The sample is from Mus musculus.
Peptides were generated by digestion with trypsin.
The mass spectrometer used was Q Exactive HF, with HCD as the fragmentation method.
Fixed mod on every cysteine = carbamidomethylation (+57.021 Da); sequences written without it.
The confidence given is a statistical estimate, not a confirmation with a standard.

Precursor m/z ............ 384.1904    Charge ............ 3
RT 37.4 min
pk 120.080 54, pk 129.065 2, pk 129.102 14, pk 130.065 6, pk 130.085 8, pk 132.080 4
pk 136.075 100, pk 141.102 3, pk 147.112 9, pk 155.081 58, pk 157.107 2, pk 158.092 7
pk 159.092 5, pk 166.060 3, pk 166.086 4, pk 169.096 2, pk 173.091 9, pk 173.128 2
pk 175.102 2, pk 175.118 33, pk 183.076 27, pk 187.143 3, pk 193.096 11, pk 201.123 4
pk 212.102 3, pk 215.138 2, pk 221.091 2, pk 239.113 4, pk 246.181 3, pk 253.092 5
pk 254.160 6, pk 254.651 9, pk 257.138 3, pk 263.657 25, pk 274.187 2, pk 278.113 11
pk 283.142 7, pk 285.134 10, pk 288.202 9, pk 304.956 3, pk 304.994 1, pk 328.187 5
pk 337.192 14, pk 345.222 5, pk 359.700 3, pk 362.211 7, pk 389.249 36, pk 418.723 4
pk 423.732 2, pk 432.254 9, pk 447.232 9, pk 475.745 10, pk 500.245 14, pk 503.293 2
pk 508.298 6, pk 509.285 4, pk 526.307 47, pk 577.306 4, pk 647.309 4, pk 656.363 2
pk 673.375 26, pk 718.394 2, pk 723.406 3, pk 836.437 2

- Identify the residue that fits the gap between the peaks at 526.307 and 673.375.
  That is a gap of 147.068, so it matches phenylalanine (F) (residue mass 147.068).

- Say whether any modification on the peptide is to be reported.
  No reportable modification.

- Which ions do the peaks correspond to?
  y1 = 175.118, y2 = 288.202, y3 = 389.249, y4 = 526.307, y4++ = 263.657, y5 = 673.375, y5++ = 337.192, y6 = 836.437, y6++ = 418.723, y7++ = 447.232, y8++ = 475.745, y1-H2O = 157.107, y1-NH3 = 158.092, y4-H2O = 508.298, y4-NH3 = 509.285, y4-H2O++ = 254.651, y5-H2O++ = 328.187, b2-H2O = 183.076, a2 = 173.091, internal AG = 129.065, internal TL-CO = 187.143, internal GY-CO = 193.096, internal TL = 215.138, internal GY = 221.091, internal HT = 239.113, internal FH-CO = 257.138, internal GGY = 278.113, internal FH = 285.134, imm F = 120.080, imm Y = 136.075

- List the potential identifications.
  EAGGYFHTLR (prob. 99%)

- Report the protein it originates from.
  Phosphatidylinositide phosphatase SAC2 (Inpp5f, Q8CDA1), residues 700 to 709.

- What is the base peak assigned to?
  Identity of m/z 136.075: imm Y - the immonium ion of tyrosine.

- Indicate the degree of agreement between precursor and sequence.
  The calculated m/z comes out at 384.1928, for an error of -6.4 ppm.